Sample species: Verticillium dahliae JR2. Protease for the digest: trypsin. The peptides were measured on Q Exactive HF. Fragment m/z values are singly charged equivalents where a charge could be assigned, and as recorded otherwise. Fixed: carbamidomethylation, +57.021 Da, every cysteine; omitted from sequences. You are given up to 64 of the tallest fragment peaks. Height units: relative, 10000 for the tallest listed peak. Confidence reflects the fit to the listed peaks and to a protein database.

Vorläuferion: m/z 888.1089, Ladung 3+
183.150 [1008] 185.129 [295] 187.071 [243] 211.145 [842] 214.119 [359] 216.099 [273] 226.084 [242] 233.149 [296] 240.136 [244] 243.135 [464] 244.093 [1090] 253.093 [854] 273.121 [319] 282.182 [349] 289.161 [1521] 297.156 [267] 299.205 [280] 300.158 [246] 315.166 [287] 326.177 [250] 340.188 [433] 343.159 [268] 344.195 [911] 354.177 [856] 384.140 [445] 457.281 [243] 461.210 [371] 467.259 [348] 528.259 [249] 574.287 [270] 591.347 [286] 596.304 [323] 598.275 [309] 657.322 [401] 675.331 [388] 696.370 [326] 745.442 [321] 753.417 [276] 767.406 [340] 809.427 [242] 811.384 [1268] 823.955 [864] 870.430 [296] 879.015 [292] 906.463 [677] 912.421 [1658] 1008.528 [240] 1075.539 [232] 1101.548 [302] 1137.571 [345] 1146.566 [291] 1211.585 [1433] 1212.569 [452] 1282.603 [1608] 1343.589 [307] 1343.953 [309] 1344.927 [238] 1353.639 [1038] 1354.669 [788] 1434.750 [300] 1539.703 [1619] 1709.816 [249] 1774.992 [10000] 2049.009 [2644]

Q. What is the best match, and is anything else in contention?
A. GTGGVLEPIEGLWAAGEITGGVHGDNR
Estimated confidence: confident
Alternative assignments: none

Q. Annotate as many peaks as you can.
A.
internal-GGV: 214.119
b3: 216.099
b4: 273.121
y2: 289.161
internal-TGGV: 315.166
internal-LEP: 340.188
b5-H2O: 354.177
y4: 461.210
b6-H2O: 467.259
b7-H2O: 596.304
y5: 598.275
internal-PIEGLW: 696.370
y8: 811.384
y9: 912.421
b23²⁺: 1101.548
y22-NH3²⁺: 1137.571
y12: 1211.585
y13: 1282.603
y14: 1353.639
y15: 1539.703
y17: 1709.816
y20: 2049.009

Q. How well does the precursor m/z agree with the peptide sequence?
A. The computed m/z is 888.1122; the error is therefore -3.7 ppm.

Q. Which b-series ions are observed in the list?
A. b3, b4 and b23.